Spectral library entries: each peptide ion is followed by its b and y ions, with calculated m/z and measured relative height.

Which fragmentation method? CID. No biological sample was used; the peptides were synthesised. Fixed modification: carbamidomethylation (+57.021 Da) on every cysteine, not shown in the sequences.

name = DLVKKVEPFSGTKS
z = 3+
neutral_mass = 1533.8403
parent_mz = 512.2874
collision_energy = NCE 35
mass|Relative intensity|ion
228.644|5|b4(2+)
229.118|49|b2
234.145|5|y2
292.692|1|b5(2+)
328.187|16|b3
335.193|2|y3
342.226|2|b6(2+)
362.187|61|y7(2+)
392.214|15|y4
406.747|17|b7(2+)
426.709|1|y8(2+)
455.274|26|b8(2+)
456.282|15|b4
476.243|2|y9(2+)
479.246|52|y5
528.808|10|b9(2+)
540.290|15|y10(2+)
572.324|7|b10(2+)
584.377|36|b5
600.835|6|b11(2+)
604.338|57|y11(2+)
626.314|18|y6
651.359|47|b12(2+)
653.872|100|y12(2+)
683.445|11|b6
715.406|73|b13(2+)
723.367|65|y7
812.488|45|b7
852.410|4|y8
951.478|4|y9
1056.609|2|b9
1079.573|4|y10

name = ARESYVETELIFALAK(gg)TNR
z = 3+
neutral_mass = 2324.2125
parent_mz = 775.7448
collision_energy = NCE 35
mass|Relative intensity|ion
289.162|12|y2
353.680|7|b6(2+)
357.188|2|b3
390.210|35|y3
408.738|12|y6(2+)
418.201|5|b7(2+)
444.220|9|b4
468.725|7|b8(2+)
517.791|21|y8(2+)
533.246|12|b9(2+)
574.333|16|y9(2+)
589.788|33|b10(2+)
607.283|9|b5
630.875|14|y10(2+)
632.347|100|y4
646.330|37|b11(2+)
695.396|7|y11(2+)
703.385|95|y5
706.352|21|b6
719.864|37|b12(2+)
745.920|33|y12(2+)
755.383|53|b13(2+)
810.441|5|y13(2+)
811.925|14|b14(2+)
816.469|65|y6
835.394|12|b7
847.443|51|b15(2+)
887.506|70|y7
936.442|7|b8
941.507|5|y15(2+)
968.512|9|b16(2+)
985.023|7|y16(2+)
1019.036|12|b17(2+)
1034.574|72|y8
1049.544|30|y17(2+)
1065.485|23|b9
1076.058|14|b18(2+)
1147.658|9|y9
1178.569|26|b10
1260.742|2|y10
1291.653|28|b11
1438.721|5|b12
1509.758|9|b13
1622.842|2|b14

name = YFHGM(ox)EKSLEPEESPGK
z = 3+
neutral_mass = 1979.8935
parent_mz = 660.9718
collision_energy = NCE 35
mass|Relative intensity|ion
301.187|10|y3
311.139|3|b2
372.182|34|y7(2+)
388.219|13|y4
448.198|19|b3
455.200|10|b7(2+)
498.716|10|b8(2+)
505.219|2|b4
517.262|8|y5
536.761|32|y10(2+)
555.258|16|b9(2+)
600.809|5|y11(2+)
619.779|48|b10(2+)
646.304|11|y6
652.255|16|b5
732.827|6|b12(2+)
738.848|3|y13(2+)
743.357|100|y7
767.359|55|y14(2+)
781.297|6|b6
797.348|15|b13(2+)
835.888|55|y15(2+)
840.864|10|b14(2+)
872.400|16|y8
889.391|2|b15(2+)
909.392|13|b7
917.901|3|b16(2+)
985.484|5|y9
1072.516|10|y10
1109.508|3|b9
1238.551|10|b10

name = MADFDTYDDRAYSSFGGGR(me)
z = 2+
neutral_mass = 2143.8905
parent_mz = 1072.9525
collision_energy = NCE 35
mass|Relative intensity|ion
318.112|1|b3
465.180|1|b4
507.267|1|y5
536.270|36|y10(2+)
580.207|2|b5
594.299|48|y6
651.297|5|y12(2+)
681.331|7|y7
732.790|4|b12(2+)
776.306|1|b13(2+)
783.353|100|y14(2+)
840.866|3|y15(2+)
844.395|9|y8
914.400|86|y16(2+)
915.432|19|y9
959.345|5|b8
971.914|13|y17(2+)
1007.432|3|y18(2+)
1186.560|15|y11
1230.473|6|b10
1301.587|2|y12
1464.650|3|y13
1551.606|2|b13
1638.638|1|b14
1785.706|2|b15
1956.771|2|b18

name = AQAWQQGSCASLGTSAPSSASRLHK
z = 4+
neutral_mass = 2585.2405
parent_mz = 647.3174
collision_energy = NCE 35
mass|Relative intensity|ion
200.103|5|b2
271.140|12|b3
277.182|2|y4(2+)
356.217|5|y6(2+)
414.558|5|y12(3+)
457.219|27|b4
471.260|8|y14(3+)
491.775|38|y9(2+)
500.271|40|y15(3+)
523.950|10|y16(3+)
527.294|43|y10(2+)
553.357|10|y4
570.810|45|y11(2+)
577.293|27|y17(3+)
585.278|43|b5
606.304|18|y18(3+)
621.333|100|y12(2+)
625.311|35|y19(3+)
640.389|60|y5
667.997|40|y20(3+)
706.386|80|y14(2+)
710.683|27|y21(3+)
711.426|12|y6
713.337|32|b6
749.902|98|y15(2+)
770.358|10|b7
772.710|22|y22(3+)
785.421|40|y16(2+)
796.389|40|y23(3+)
798.458|12|y7
814.052|10|b24(3+)
839.075|8|y24(3+)
857.390|18|b8
865.436|27|y17(2+)
885.490|8|y8
908.952|5|y18(2+)
937.463|12|y19(2+)
982.543|30|y9
1017.421|12|b9
1088.458|12|b10
1158.561|15|y22(2+)
1175.490|10|b11

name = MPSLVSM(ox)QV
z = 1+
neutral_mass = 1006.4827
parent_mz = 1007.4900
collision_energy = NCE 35
mass|Relative intensity|ion
316.133|1|b3
393.180|7|y3
429.217|7|b4
480.212|29|y4
528.285|61|b5
579.281|18|y5
615.317|12|b6
692.365|19|y6
762.352|36|b7
779.397|27|y7
876.450|12|y8
890.411|100|b8